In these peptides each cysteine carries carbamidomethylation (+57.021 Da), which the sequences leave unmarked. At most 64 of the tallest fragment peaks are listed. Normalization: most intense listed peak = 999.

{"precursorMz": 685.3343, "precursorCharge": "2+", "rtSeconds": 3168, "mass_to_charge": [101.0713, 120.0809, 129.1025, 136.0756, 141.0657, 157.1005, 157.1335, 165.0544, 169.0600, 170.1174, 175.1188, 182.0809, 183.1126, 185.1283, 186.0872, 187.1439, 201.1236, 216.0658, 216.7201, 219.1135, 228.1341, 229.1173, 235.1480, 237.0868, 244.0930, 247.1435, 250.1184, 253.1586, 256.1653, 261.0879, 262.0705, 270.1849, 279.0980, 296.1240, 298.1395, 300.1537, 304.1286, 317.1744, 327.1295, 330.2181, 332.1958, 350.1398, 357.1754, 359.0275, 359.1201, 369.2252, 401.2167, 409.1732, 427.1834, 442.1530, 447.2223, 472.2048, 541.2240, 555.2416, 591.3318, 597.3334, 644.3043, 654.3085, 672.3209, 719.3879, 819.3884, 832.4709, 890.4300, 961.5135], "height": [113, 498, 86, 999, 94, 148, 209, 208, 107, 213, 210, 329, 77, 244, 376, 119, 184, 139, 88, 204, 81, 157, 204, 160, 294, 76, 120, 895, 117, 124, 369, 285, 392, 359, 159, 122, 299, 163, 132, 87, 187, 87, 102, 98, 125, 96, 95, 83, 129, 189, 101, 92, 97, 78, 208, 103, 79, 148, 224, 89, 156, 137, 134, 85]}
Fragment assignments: y1+ (182.08), y2+ (296.12), b2+ (229.12), b3+ (357.18), b4+ (472.20), b6+ (672.32), b7+ (819.39), b8+ (890.43), y2-NH3+ (279.10), y3-NH3+ (350.14), b5-H2O+ (555.24), b6-H2O+ (654.31), a2+ (201.12), int. ALA (256.17), int. FAL (332.20), int. DQD (359.12), imm Q (101.07), imm F (120.08), imm Y (136.08)
Peptide call: LDQDTVFALANY 99%
Modifications: none | Intensity explained: 37% | Residues the ladder does not order: L1-D2, T5-V6, L9-A10

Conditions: Taxon: Mus musculus. Sample conditions: strain: C57BL/6; material: knee joint cartilage; health: osteoarthritis (anterior cruciate ligament transection). Proteins were subjected to digestion with trypsin. Instrument used: Q Exactive HF.